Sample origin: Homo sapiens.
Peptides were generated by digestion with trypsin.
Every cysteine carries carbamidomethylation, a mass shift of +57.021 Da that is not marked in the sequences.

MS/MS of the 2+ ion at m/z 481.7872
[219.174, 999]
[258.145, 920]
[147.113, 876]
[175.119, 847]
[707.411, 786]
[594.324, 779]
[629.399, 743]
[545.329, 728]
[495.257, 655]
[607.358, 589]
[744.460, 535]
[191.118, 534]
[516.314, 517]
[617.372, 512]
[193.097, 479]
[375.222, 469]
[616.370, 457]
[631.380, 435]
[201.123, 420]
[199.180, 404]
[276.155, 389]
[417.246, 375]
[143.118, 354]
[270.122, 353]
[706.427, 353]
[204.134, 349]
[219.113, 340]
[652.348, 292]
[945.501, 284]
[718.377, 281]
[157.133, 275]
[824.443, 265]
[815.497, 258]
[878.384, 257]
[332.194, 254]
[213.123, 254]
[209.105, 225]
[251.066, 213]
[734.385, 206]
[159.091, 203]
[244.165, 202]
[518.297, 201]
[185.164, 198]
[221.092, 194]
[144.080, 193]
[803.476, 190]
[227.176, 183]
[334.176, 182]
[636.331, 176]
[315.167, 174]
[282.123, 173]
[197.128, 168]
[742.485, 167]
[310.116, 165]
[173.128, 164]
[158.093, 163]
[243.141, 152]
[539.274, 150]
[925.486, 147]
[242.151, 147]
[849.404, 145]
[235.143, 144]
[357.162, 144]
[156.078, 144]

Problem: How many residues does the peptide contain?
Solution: Its length is 8 residues.

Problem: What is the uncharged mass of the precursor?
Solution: The m/z less the proton mass (1.00728), all multiplied by 2, is 961.560 Da.

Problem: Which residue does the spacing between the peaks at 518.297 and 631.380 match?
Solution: Gap 113.083: leucine or isoleucine (L/I), residue mass 113.084.

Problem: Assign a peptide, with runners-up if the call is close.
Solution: FAILENKK, probability 98%

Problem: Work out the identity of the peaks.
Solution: 147.11: y1, 191.12: a2, 219.11: b2, 332.19: b3, 518.30: y4, 631.38: y5, 744.46: y6, 815.50: y7

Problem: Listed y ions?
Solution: y1, y4, y5, y6 and y7.